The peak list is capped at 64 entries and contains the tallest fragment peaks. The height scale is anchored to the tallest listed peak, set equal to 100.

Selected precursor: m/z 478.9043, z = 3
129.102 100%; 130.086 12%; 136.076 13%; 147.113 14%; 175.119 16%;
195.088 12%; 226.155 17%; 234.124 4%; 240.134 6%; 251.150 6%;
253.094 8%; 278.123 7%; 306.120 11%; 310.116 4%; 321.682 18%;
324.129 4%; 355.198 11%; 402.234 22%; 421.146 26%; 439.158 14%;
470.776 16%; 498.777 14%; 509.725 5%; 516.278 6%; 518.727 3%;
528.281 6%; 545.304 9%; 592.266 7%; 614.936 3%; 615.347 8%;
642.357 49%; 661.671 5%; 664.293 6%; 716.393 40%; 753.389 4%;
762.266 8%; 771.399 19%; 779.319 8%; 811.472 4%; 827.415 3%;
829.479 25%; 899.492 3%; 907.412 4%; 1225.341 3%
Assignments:
m/z 175.119: y1+ +R
m/z 545.304: y4+ +EQL
m/z 642.357: y5+ +P
m/z 321.682: y5++
m/z 771.399: y6+ +E
m/z 899.492: y7+ +K
m/z 498.777: y8++ +P
m/z 324.129: b3+ +EGH
m/z 439.158: b4+ +D
m/z 528.281: y4-NH3+
m/z 753.389: y6-H2O+
m/z 306.120: b3-H2O+
m/z 421.146: b4-H2O+
m/z 310.116: internal GHD
m/z 355.198: internal PKE
Best candidate: EGHDPKEPEQLR
P(correct): 99%
Other candidates: nothing close
Modified residues: none
Error: +0.8 ppm
Backbone bonds with an ion: 7 of 11
Observed mass: 1433.691 Da

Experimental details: Species sampled: Homo sapiens. Recorded for this sample: strain: MDA-MB-231; material: cell lysate; extract: RNA pull-down with biotinylated antisense probe, on-bead tryptic digest. Digestion protease: trypsin. MS/MS on Orbitrap Exploris 480, fragmentation by HCD.